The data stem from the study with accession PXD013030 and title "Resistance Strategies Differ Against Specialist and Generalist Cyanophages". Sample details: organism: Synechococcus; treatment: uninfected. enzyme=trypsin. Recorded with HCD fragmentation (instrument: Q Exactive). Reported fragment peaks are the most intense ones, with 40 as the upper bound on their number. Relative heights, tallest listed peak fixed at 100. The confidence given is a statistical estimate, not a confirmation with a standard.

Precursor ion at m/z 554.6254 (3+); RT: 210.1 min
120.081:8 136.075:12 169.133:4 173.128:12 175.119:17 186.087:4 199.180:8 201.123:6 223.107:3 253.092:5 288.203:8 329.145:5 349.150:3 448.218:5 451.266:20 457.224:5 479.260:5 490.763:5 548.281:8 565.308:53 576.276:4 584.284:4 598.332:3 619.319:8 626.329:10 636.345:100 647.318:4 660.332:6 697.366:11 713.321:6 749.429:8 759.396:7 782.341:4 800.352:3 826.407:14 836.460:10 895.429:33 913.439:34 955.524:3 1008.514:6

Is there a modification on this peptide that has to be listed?
Negative.

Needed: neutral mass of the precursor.
1660.854 Da, calculated as (m/z − 1.00728) × 3.

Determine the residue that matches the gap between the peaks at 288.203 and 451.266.
The gap equals 163.063 and corresponds to tyrosine (Y), which has a residue mass of 163.063.

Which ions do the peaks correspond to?
175.119 y1
288.203 y2
451.266 y3
565.308 y4
636.345 y5
749.429 y6
836.460 y7
479.260 b4
626.329 b5
697.366 b6
826.407 b7
913.439 b8
457.224 b8^2
548.281 y4-NH3
619.319 y5-NH3
895.429 b8-H2O
448.218 b8-H2O^2
1008.514 b9-H2O
199.180 a2
598.332 a5
173.128 internal SI-CO
186.087 internal AN
201.123 internal SI
253.092 internal DH
349.150 internal ANY
120.081 immonium F
136.075 immonium Y

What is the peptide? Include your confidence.
  LLDHFAESIANYLR, 99%

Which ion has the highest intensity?
Identity of m/z 636.345: y5 - the last 5 residues (ANYLR), charge 1+.

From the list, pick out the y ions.
y1, y2, y3, y4, y5, y6 and y7.

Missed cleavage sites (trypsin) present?
There are none.

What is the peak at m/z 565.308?
m/z 565.308 is identified as y4, representing the last 4 residues (NYLR), charge 1+.